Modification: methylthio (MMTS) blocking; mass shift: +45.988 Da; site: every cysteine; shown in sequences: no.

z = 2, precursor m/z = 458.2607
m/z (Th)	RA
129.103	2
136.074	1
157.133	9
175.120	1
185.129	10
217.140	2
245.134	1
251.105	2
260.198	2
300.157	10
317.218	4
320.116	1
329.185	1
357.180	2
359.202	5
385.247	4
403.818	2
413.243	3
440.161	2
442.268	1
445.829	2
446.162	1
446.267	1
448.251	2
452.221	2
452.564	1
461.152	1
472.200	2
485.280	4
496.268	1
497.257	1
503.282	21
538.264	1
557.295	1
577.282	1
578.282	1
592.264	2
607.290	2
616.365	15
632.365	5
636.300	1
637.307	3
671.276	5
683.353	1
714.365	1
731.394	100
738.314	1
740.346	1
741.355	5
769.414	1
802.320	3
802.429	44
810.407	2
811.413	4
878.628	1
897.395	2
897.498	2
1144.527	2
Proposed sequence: LADIGEGIK
Reliability: confident, 99%
Other candidates: none
PTMs: none
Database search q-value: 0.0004
Observed mass: 914.507 Da
Peak assignments:
260.198,y2
317.218,y3
446.267,y4
503.282,y5
616.365,y6
731.394,y7
802.429,y8
185.129,b2
300.157,b3
413.243,b4
769.414,b8
129.103,y1-H2O
485.280,y5-H2O
714.365,y7-NH3
157.133,a2
385.247,a4
357.180,int. ADIG

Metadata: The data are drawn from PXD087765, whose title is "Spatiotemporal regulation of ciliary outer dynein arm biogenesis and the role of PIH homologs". The sample derives from Trypanosoma brucei. Conditions of this sample: genotype: PIH1D1 RNAi knockdown. The digestion used trypsin. The instrument used was TripleTOF 5600.